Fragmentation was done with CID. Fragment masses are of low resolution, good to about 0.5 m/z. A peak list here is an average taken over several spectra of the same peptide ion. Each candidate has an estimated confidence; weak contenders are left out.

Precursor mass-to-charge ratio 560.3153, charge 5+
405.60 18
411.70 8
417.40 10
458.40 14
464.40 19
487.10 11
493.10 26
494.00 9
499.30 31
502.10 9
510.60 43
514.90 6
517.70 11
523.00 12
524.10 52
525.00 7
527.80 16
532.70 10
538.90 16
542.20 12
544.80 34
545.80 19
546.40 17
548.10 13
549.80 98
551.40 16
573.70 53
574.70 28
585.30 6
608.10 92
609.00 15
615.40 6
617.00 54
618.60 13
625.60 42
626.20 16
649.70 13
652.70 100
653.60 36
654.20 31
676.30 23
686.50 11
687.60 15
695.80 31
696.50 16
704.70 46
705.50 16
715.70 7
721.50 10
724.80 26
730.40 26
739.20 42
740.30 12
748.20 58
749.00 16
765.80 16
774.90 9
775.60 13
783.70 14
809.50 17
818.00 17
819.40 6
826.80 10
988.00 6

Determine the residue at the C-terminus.
That is arginine (R).

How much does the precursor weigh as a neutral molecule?
Multiplying (m/z − 1.00728) by 5 gives a neutral mass of 2796.540 Da.

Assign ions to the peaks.
417.40 y(3) +KNR
510.60 y(8) 2+
625.60 y(10) 2+ +TE
704.70 y(12) 2+ +GT
748.20 y(13) 2+ +S
499.30 y(13) 3+
783.70 y(14) 2+ +A
524.10 b(8) 2+
573.70 b(9) 2+ +V
617.00 b(10) 2+ +S
652.70 b(11) 2+ +A
695.80 b(12) 2+ +S
988.00 b(18)-H2O 2+

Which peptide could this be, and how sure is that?
1. YRRWLLSAVSASGTTETLKFLKNR | 99%

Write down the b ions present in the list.
b8, b9, b10, b11 and b12.

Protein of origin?
Vitellogenin-2 (VTG2, P02845), residues 361 to 384.

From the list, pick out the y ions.
y3, y8, y10, y12, y13 and y14.